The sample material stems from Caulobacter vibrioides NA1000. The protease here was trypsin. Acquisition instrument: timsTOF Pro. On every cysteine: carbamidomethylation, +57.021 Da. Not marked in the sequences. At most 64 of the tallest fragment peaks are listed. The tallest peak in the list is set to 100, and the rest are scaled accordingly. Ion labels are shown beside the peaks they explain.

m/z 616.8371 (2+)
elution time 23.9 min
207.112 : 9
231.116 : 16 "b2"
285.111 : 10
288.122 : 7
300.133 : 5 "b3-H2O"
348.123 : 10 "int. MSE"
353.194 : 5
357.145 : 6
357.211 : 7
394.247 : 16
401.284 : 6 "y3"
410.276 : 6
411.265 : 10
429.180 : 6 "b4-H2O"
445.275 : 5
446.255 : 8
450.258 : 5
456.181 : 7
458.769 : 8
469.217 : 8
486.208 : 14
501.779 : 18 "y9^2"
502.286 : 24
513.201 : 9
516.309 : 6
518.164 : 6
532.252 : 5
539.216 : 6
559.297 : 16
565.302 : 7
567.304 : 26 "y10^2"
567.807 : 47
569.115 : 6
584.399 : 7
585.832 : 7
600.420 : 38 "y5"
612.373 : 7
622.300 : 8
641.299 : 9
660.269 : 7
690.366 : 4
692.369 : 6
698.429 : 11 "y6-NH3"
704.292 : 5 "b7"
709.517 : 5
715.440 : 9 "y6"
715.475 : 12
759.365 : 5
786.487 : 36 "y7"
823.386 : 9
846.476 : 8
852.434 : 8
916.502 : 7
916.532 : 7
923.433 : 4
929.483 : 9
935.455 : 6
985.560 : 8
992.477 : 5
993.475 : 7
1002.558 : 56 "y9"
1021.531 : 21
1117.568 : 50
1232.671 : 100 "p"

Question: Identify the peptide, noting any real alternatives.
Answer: VMSEADAKIIR
Probability correct: 99%

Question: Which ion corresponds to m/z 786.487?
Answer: Ion y7 is the peak at m/z 786.487: the last 7 residues (ADAKIIR), charge 1+.